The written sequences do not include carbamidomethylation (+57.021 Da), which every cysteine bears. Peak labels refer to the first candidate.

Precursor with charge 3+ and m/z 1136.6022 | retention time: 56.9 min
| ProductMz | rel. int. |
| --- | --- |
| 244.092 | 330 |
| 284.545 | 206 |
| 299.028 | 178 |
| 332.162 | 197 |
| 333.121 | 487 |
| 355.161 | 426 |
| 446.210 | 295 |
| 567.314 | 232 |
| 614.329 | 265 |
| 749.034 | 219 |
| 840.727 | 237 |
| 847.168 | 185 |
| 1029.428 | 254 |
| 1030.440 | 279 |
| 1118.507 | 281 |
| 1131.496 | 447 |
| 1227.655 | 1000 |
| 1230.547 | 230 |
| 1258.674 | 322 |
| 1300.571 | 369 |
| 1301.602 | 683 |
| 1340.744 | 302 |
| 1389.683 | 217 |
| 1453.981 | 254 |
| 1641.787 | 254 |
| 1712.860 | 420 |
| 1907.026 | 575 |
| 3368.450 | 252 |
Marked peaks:
- y(10), 1227.655
- y(10)++, 614.329
- y(11), 1340.744
- y(16), 1907.026
- b(2), 244.092
- b(25)++, 1389.683
- int(PEQ), 355.161
- int(PEQIV), 567.314
Possible sequences:
- DQPVTAGVTYVEQIPEQIVIPFTDHIAWLK (60%)

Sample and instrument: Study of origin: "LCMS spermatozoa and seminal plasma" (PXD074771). The sample is from Equus caballus. Ejaculates separated into seminal plasma and sperm pellet; proteins digested and analysed by Vanquish nanoLC with Orbitrap Exploris 240 in DDA mode; Sequest HT search against horse UniProt proteome, 1% FDR. Sample details: material: spermatozoa (semen pellet). Digestion: trypsin. How were the ions fragmented? By HCD.